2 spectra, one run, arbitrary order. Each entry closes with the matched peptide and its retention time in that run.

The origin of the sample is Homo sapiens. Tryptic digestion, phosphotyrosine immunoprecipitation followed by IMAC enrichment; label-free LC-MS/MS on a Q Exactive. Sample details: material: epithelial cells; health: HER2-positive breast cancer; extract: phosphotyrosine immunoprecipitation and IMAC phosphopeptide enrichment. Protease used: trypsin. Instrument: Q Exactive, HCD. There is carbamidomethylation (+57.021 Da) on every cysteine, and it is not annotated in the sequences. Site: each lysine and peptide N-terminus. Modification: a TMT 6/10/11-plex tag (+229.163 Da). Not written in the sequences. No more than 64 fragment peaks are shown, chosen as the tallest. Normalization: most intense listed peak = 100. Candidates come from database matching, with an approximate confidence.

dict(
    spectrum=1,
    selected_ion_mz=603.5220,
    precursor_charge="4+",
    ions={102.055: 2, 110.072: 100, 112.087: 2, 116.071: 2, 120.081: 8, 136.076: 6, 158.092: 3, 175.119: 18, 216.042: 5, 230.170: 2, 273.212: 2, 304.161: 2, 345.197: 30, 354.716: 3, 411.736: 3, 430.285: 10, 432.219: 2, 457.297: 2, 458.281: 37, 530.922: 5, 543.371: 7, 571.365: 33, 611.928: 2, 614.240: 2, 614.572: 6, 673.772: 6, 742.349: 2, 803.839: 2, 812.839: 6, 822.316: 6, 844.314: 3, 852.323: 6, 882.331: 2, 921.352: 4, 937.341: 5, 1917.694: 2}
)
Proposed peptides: {"DLLHNEDRHDDY(+79.97)FQER": "firm"}
Fragment ions: 102.055 -> E immonium | 110.072 -> H immonium | 112.087 -> R-NH3 immonium | 120.081 -> F immonium | 136.076 -> Y immonium | 158.092 -> y1-NH3 | 175.119 -> y1 | 216.042 -> Y(ph) immonium | 230.170 -> whole tag | 304.161 -> y2 | 345.197 -> b1 | 354.716 -> b4++ | 411.736 -> b5++ | 430.285 -> a2 | 432.219 -> y3 | 458.281 -> b2 | 543.371 -> a3 | 571.365 -> b3 | 614.240 -> y13+++ | 822.316 -> y5 | 852.323 -> y12++ | 937.341 -> y6
tR = 63.6 min

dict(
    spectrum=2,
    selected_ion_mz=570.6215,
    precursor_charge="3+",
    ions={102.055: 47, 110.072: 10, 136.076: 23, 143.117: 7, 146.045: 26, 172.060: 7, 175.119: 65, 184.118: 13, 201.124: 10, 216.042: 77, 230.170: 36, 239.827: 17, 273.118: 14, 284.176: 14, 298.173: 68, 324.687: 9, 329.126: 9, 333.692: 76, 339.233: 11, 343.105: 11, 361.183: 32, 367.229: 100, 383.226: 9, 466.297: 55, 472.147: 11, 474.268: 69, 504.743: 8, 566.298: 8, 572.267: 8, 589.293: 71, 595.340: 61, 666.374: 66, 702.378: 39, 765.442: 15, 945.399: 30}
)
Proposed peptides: {"HVEAVY(+79.97)IDIADR": "firm"}
Fragment ions: 102.055 -> E immonium | 110.072 -> H immonium | 136.076 -> Y immonium | 175.119 -> y1 | 184.118 -> b1++ | 216.042 -> Y(ph) immonium | 230.170 -> whole tag | 273.118 -> y2-NH3 | 298.173 -> b3++ | 324.687 -> b4-H2O++ | 333.692 -> b4++ | 339.233 -> a1 | 343.105 -> internal VY(+79.97) | 361.183 -> y3 | 367.229 -> b1 | 383.226 -> b5++ | 466.297 -> b2 | 472.147 -> internal Y(+79.97)ID | 474.268 -> y4 | 504.743 -> b6++ | 572.267 -> y5-NH3 | 589.293 -> y5 | 595.340 -> b3 | 666.374 -> b4 | 702.378 -> y6 | 765.442 -> b5 | 945.399 -> y7
tR = 83.4 min